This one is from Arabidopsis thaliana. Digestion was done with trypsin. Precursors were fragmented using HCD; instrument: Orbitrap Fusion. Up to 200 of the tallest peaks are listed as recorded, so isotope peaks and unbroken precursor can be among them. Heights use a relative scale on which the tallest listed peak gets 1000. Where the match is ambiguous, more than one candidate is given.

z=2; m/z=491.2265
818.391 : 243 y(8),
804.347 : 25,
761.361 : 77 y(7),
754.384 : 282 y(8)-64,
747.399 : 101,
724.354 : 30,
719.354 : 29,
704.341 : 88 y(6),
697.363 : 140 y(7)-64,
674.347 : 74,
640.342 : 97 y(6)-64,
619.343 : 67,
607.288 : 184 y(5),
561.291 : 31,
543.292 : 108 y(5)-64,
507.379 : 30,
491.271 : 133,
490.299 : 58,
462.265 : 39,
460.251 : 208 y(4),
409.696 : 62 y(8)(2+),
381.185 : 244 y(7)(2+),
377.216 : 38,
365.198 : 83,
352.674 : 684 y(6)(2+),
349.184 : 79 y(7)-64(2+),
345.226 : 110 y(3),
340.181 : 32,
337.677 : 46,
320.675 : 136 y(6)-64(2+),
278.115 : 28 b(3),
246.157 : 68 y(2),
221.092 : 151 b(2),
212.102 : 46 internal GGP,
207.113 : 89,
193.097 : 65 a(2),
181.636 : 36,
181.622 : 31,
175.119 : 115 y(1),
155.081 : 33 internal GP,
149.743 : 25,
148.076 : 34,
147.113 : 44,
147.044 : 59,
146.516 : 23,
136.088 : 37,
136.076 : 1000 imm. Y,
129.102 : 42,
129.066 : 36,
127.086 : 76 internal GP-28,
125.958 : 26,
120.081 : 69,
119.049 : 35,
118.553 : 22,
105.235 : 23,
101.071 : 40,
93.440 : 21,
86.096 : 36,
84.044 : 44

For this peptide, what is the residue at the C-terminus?
Arginine [R].

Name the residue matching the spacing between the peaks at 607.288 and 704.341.
Peak-to-peak difference 97.053; matches proline (P), residue mass 97.053.

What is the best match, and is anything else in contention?
* YGGPM(+15.99)DVAR (very strong)

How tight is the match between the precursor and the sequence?
The theoretical m/z is 491.2266, which gives an error of -0.1 ppm.

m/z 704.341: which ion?
The signal at m/z 704.341 corresponds to y(6), namely the last 6 residues (PMDVAR), charge 1+.